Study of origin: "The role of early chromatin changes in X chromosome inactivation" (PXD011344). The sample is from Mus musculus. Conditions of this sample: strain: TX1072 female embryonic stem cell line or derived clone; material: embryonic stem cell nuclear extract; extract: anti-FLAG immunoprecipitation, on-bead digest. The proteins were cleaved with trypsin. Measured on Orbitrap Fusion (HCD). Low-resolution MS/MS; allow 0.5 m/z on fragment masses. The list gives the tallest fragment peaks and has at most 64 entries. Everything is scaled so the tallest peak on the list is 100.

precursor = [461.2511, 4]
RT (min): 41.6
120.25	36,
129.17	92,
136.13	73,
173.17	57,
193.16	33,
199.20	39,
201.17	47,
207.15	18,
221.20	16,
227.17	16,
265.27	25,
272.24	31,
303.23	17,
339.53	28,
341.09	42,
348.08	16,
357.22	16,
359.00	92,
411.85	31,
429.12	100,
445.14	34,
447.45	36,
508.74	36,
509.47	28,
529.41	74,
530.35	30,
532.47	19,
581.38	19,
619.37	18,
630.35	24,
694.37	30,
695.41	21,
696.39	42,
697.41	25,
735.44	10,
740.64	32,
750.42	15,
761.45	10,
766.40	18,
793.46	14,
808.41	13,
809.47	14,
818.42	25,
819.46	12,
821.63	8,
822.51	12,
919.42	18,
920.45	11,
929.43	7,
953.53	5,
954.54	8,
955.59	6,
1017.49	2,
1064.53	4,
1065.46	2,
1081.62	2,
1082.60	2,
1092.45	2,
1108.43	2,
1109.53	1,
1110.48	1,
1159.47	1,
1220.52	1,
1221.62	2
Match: QDLKLDIPTGMTPERK [very strong]
Theoretical neutral mass: 1840.9717 Da; Mass error: +2.0 ppm; Share of listed intensity explained: 36%; Bond coverage: 8 of 15; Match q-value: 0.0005; Protein: Kinesin-like protein KIF11 (Kif11, Q6P9P6); Protein positions: 914-929; Precursor neutral mass: 1840.975 Da
Peak assignments:
120.25	36 = ?,
129.17	92 = y1-H2O,
136.13	73 = ?,
173.17	57 = ?,
193.16	33 = ?,
199.20	39 = ?,
201.17	47 = ?,
207.15	18 = ?,
221.20	16 = ?,
227.17	16 = b2-NH3,
265.27	25 = y4 2+,
272.24	31 = ?,
303.23	17 = y2,
339.53	28 = y9 3+,
341.09	42 = ?,
348.08	16 = ?,
357.22	16 = b3,
359.00	92 = ?,
411.85	31 = ?,
429.12	100 = ?,
445.14	34 = ?,
447.45	36 = ?,
508.74	36 = y9 2+,
509.47	28 = ?,
529.41	74 = y4,
530.35	30 = y4 isotope,
532.47	19 = b10-H2O 2+,
581.38	19 = b5-NH3,
619.37	18 = ?,
630.35	24 = y5,
694.37	30 = ?,
695.41	21 = ?,
696.39	42 = b6-NH3,
697.41	25 = ?,
735.44	10 = ?,
740.64	32 = ?,
750.42	15 = ?,
761.45	10 = y6,
766.40	18 = ?,
793.46	14 = ?,
808.41	13 = b7-H2O,
809.47	14 = b7-NH3,
818.42	25 = y7,
819.46	12 = y7 isotope,
821.63	8 = ?,
822.51	12 = ?,
919.42	18 = y8,
920.45	11 = y8 isotope,
929.43	7 = ?,
953.53	5 = ?,
954.54	8 = ?,
955.59	6 = ?,
1017.49	2 = ?,
1064.53	4 = b10-NH3,
1065.46	2 = b10-NH3 isotope,
1081.62	2 = b10,
1082.60	2 = b10 isotope,
1092.45	2 = ?,
1108.43	2 = ?,
1109.53	1 = ?,
1110.48	1 = ?,
1159.47	1 = ?,
1220.52	1 = ?,
1221.62	2 = ?